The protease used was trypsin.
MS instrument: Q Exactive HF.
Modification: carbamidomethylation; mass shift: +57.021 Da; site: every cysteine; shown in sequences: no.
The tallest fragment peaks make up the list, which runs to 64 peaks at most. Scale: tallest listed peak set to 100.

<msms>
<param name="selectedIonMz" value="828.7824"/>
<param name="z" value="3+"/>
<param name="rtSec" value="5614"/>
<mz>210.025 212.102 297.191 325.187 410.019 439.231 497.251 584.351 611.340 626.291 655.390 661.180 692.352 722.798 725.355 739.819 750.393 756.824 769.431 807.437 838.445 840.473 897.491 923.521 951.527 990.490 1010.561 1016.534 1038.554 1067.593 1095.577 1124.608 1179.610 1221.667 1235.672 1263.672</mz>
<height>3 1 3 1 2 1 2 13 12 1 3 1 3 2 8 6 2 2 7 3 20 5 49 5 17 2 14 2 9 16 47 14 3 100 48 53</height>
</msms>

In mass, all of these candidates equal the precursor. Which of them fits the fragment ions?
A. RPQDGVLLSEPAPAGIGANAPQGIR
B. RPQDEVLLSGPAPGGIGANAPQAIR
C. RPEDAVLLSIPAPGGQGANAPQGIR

B fits best. The number of matched b and y ions is 6 for A, 18 for B and 0 for C.

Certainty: confident
What each peak is: {"int. PGG": 212.102, "int. PGGI": 325.187, "b4": 497.251, "y5": 584.351, "y13^2": 611.340, "b5": 626.291, "y6": 655.390, "b6": 725.355, "y7": 769.431, "b7": 838.445, "y8": 840.473, "y9": 897.491, "b8": 951.527, "y10": 1010.561, "b9": 1038.554, "y11": 1067.593, "b10": 1095.577, "y12": 1124.608, "y13": 1221.667, "a12": 1235.672, "b12": 1263.672}